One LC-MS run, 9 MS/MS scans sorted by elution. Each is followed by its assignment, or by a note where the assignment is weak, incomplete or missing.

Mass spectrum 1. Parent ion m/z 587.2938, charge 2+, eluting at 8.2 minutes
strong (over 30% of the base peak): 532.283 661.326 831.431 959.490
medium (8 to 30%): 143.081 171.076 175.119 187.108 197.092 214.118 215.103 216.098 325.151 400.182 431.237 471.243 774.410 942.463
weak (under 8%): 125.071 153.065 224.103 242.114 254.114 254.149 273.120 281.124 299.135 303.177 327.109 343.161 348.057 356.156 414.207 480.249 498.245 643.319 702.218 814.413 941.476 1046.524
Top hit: (+26.02)-TSQGLETQQR (confidence 0.85)
Assignments: 831.431 y7, 532.283 y4, 661.326 y5, 959.490 y8, 187.108 a2, 942.463 y8-NH3, 774.410 y6, 215.103 b2, 400.182 b4, 216.098 int SQ, 471.243 y8-H2O^2, 325.151 b3-H2O, 197.092 b2-H2O, 175.119 y1, 431.237 y3, 643.319 y5-H2O, 941.476 y8-H2O, 303.177 y2, 1046.524 y9, 273.120 int SQG, 343.161 b3, 414.207 y3-NH3, 480.249 y8^2

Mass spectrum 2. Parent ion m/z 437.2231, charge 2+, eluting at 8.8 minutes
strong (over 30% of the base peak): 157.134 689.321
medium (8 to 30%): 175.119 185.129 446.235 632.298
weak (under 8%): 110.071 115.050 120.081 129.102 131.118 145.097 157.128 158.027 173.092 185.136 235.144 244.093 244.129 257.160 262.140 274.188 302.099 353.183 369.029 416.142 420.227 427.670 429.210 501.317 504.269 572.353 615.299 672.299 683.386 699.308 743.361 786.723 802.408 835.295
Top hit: ALGGED(+57.02)VR (confidence 0.75)
Assignments: 689.321 y6, 157.134 a2, 175.119 y1, 632.298 y5, 185.129 b2, 446.235 y3, 416.142 int GGED(+57.02), 274.188 y2, 672.299 y6-NH3, 302.099 int ED(+57.02), 429.210 y3-NH3, 802.408 y7, 257.160 y2-NH3, 115.050 int GG, 244.093 int GGE

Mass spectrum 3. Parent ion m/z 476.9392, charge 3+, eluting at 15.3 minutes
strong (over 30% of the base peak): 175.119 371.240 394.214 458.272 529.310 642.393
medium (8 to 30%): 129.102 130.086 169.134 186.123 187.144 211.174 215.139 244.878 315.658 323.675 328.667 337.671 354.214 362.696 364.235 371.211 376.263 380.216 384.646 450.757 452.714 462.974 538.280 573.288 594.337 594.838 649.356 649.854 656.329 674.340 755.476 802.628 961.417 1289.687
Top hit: IQH(+57.02)HTLLASPVR (confidence 0.30) / IQHH(+57.02)TLLASPVR (confidence 0.30) / (+57.02)-IQHHTLLASPVR (confidence 0.15)
Assignments (best match): 529.310 y5, 642.393 y6, 458.272 y4, 175.119 y1, 394.214 b6^2, 371.240 y3, 649.854 y11-NH3^2, 337.671 b5^2, 649.356 y11-H2O^2, 354.214 y3-NH3, 674.340 b5, 328.667 b5-H2O^2, 187.144 int TL-CO, 755.476 y7, 594.838 y10^2 13C, 573.288 b4, 186.123 y3^2, 656.329 b5-H2O, 594.337 y10^2, 450.757 b7^2, 215.139 int TL

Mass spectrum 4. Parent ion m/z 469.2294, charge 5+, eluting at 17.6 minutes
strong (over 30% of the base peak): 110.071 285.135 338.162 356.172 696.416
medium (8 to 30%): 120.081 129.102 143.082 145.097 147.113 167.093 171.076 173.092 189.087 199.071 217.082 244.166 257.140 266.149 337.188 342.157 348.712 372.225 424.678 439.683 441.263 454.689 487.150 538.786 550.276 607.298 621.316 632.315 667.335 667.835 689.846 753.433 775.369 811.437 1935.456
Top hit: HFPPAAATDTAADAH(+57.02)DPARPGAK (confidence 0.35)
Assignments: 285.135 b2, 110.071 H immonium, 696.416 y7, 337.188 int PPAA, 550.276 b5, 257.140 a2, 621.316 b6, 266.149 int PPA, 189.087 int TD-CO, 217.082 int TD, 811.437 y8, 173.092 int AT, 145.097 int AT-CO, 667.835 y13^2 13C, 147.113 y1, 667.335 y13^2, 775.369 y15^2, 348.712 y7^2, 143.082 int AA, 120.081 F immonium, 372.225 y4, 538.786 y10^2, 129.102 y1-H2O, 199.071 int TD-H2O

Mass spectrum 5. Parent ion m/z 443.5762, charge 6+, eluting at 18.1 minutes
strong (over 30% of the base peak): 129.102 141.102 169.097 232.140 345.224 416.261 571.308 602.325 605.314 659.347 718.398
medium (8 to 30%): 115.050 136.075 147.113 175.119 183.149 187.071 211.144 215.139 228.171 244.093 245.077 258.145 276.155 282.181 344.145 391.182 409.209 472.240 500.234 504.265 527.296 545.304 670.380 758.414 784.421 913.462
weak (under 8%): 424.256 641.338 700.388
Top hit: not identified

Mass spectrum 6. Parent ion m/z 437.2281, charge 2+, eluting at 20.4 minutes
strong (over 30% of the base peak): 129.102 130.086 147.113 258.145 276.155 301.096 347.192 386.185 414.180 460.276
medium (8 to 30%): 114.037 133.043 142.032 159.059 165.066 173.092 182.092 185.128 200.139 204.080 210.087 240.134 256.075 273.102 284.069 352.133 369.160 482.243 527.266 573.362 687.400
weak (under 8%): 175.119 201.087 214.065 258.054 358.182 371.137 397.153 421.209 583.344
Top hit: (+26.02)-C(+57.02)NLLAEK (confidence 0.90)
Assignments: 414.180 b3, 147.113 y1, 129.102 y1-H2O, 301.096 b2, 130.086 y1-NH3, 347.192 y3, 258.145 y2-H2O, 460.276 y4, 386.185 a3, 276.155 y2, 159.059 a1, 527.266 b4, 133.043 C(cam) immonium, 573.362 y5, 273.102 a2, 185.128 int LA, 284.069 b2-NH3, 687.400 y6, 173.092 int AE-CO, 397.153 b3-NH3, 201.087 int AE

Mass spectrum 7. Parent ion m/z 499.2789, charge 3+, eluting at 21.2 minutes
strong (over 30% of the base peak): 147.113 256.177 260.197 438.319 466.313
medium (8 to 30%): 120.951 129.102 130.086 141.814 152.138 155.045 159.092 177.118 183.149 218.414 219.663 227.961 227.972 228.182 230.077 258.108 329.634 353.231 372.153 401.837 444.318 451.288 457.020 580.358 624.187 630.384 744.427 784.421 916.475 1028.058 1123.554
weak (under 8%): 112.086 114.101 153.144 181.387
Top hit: RVPINDGNGEAILK (confidence 0.99)
Assignments: 256.177 b2, 466.313 b4, 438.319 a4, 147.113 y1, 260.197 y2, 580.358 b5, 444.318 y4, 129.102 y1-H2O, 630.384 y6, 177.118 b3^2, 228.182 a2, 258.108 int GEA, 353.231 b3, 784.421 y8-NH3, 744.427 y7, 372.153 int NGEA, 230.077 int ND, 1123.554 b11, 916.475 y9, 130.086 y1-NH3, 112.086 R-NH3 immonium

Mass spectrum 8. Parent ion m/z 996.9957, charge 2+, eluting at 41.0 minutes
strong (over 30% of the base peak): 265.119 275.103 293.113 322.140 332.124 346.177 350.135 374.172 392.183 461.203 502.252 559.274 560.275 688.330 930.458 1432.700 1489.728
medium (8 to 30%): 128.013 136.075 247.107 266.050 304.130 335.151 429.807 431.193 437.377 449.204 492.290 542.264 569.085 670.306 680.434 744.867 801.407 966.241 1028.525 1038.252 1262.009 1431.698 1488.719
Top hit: EYVLPSFEVQLEPE(+57.02)EK (confidence 0.15) / EYVLPSFEVQLEPEE(+57.02)K (confidence 0.15) / EYVLPSFEVQLE(+57.02)PEEK (confidence 0.10)
Assignments (best match): 293.113 b2, 265.119 a2, 560.275 int PSFEV, 392.183 b3, 559.274 y4, 461.203 int PSFE, 688.330 int PSFEVQ, 374.172 b3-H2O, 1489.728 y12 13C, 275.103 b2-H2O, 801.407 y6, 670.306 y5-H2O, 1488.719 y12, 1028.525 y8, 136.075 Y immonium, 744.867 y12^2

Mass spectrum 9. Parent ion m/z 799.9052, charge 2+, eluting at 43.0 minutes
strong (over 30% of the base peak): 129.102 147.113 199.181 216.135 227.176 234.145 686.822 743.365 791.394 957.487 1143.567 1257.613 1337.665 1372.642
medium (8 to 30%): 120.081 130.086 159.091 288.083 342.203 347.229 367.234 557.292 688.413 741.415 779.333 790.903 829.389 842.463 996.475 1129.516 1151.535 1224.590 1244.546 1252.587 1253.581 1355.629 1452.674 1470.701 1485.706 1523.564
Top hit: unidentified

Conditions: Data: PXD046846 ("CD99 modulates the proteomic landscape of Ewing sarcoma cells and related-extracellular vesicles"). The sample under study is from Homo sapiens. Sample details: strain: TC-71; material: extracellular vesicles from cell culture medium; health: Ewing sarcoma; medium: IMDM with 10% vesicle-depleted fetal bovine serum; time: 24 h conditioning; extract: RIPA lysate, tryptic digest. enzyme=trypsin. Data acquired on Q Exactive.